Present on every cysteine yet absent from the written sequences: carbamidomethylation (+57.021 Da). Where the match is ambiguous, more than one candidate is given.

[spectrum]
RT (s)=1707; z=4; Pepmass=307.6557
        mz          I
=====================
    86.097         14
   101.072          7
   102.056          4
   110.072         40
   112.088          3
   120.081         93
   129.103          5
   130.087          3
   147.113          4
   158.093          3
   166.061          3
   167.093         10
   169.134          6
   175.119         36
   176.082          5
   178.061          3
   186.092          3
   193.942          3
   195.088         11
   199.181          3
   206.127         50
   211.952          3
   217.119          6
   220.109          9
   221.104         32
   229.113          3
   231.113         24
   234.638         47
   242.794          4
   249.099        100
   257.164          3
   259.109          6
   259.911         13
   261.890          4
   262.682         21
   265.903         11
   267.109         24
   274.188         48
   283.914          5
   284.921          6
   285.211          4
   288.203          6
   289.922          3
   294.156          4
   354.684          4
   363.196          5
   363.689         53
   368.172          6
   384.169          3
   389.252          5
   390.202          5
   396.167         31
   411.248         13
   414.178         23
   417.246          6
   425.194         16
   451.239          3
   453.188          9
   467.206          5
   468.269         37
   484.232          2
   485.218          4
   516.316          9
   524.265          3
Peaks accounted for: 175.119 is y1 +R | 274.188 is y2 +V | 411.248 is y3 +H | 206.127 is y3++ | 468.269 is y4 +G | 234.638 is y4++ | 267.109 is b2 +EH | 414.178 is b3 +F | 485.218 is b4 +A | 158.093 is y1-NH3 | 257.164 is y2-NH3 | 451.239 is y4-NH3 | 363.689 is y6-NH3++ | 249.099 is b2-H2O | 396.167 is b3-H2O | 467.206 is b4-H2O | 102.056 is a1 | 167.093 is internal-GH-CO | 195.088 is internal-GH | 294.156 is internal-GHV | 484.232 is internal-HFAQ | 101.072 is immonium Q | 110.072 is immonium H | 112.088 is immonium R-NH3 | 120.081 is immonium F
Hits:
1. EHFAQFGHVR, 99%
Modifications: none
Molecular formula: C56H78N18O14
Calculated mass: 1226.5945 Da
Bond coverage: 7 of 9
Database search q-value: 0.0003
Species: Homo sapiens
Neutral mass: 1226.594 Da
Residues the ladder does not order: E1-H2, Q5-F6

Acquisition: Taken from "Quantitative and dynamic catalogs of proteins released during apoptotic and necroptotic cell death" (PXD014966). The material is from Homo sapiens. The study maps proteins released by human myeloid cells undergoing TNF-induced apoptosis or necroptosis using label-free proteomics in time-course experiments. These runs are total proteomes of cells treated with vehicle, a caspase inhibitor, or TNF plus a SMAC mimetic for 1 to 7 hours. Sample conditions: treatment: vehicle (DMSO); time: 7 h; method: label-free. Protease used: trypsin. Frag. method: HCD.